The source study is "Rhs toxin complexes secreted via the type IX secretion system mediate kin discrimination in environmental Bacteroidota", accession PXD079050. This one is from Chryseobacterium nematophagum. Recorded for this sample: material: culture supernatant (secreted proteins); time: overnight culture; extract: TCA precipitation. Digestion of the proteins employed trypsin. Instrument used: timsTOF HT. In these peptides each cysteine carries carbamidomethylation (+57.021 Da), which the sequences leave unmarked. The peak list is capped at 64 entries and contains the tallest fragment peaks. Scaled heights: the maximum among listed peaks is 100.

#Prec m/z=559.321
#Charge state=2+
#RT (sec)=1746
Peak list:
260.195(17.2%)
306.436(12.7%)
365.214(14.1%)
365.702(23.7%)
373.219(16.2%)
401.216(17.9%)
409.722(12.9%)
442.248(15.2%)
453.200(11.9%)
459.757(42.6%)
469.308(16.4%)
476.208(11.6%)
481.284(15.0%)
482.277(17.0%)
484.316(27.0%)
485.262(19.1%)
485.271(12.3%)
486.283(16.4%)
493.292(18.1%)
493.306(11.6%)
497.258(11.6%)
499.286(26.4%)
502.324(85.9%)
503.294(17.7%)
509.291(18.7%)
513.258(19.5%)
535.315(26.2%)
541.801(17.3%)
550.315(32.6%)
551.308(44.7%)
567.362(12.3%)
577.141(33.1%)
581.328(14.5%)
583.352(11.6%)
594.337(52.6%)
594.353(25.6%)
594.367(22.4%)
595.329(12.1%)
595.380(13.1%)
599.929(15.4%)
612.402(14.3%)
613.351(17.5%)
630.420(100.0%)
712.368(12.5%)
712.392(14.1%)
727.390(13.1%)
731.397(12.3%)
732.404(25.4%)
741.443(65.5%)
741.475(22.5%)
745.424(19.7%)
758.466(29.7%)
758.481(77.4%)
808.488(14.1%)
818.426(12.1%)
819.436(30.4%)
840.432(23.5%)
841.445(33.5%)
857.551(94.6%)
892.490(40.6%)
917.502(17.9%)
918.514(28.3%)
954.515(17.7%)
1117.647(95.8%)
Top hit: EMVQKLELK
Estimated confidence: confident
Modified residues: none
Explained intensity: 36%
Bonds covered: 5 of 8
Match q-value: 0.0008
Order not shown by the fragments: E1-M2, L6-E7, L8-K9
Assigned peaks: y2 at 260.195; y4-H2O at 484.316; y8-NH3^2 at 486.283; internal QKLE at 499.286; y4 at 502.324; precursor-H2O^2 at 550.315; y5-H2O at 612.402; y5 at 630.420; b6-NH3 at 712.368; y6-NH3 at 741.443; y6 at 758.481; b7-H2O at 840.432; y7 at 857.551; b8-NH3 at 954.515